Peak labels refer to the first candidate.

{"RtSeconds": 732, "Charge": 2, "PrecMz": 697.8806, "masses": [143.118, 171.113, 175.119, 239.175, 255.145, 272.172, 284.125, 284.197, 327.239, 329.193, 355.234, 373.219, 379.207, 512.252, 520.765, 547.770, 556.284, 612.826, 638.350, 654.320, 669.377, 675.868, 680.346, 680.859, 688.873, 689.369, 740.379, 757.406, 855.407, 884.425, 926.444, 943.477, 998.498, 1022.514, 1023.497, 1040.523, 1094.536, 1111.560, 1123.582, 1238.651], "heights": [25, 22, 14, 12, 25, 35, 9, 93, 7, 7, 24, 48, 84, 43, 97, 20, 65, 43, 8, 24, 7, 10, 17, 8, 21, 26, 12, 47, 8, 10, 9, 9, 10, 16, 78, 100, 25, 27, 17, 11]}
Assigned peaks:
  175.119 y1 +R
  272.172 y2 +P
  757.406 y6
  379.207 y6²⁺
  943.477 y8 +AD
  1040.523 y9 +P
  520.765 y9²⁺
  1111.560 y10 +A
  556.284 y10²⁺
  612.826 y11²⁺ +I
  171.113 b2 +GI
  284.197 b3 +I
  355.234 b4 +A
  638.350 b7 +PAD
  1123.582 b11
  255.145 y2-NH3
  740.379 y6-NH3
  855.407 y7-NH3
  926.444 y8-NH3
  1022.514 y9-H2O
  1023.497 y9-NH3
  512.252 y9-NH3²⁺
  1094.536 y10-NH3
  547.770 y10-NH3²⁺
  143.118 a2
  327.239 a4
  688.873 precursor-H2O²⁺
  689.369 precursor-NH3²⁺
  284.125 internal-PAD
Shortlist:
1. GIIAPADNTNRPR: very strong, 99%
Modified residues: none; Calculated mass: 1393.7426 Da; Precursor error: +2.9 ppm; Intensity explained: 86%; Bonds covered: 7 of 12; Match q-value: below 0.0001; From protein: Cell divisionFtsK/SpoIIIE (Amuc_2076, B2UPB4); Position in protein: 801-813; Protein's organism: Akkermansia muciniphila; Observed mass: 1393.747 Da; Order taken from the database: G1-I2, A6-D7, N8-R11

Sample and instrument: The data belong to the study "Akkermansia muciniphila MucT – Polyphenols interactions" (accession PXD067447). Source organism: Akkermansia muciniphila ATCC BAA-835. Sample conditions: strain: MucT (ATCC BAA-835); material: cells; medium: basal medium; treatment: vehicle control; time: 21 h. The peptides come from proteins digested with trypsin. Instrument used: Orbitrap Exploris 480. Fragmentation used: HCD.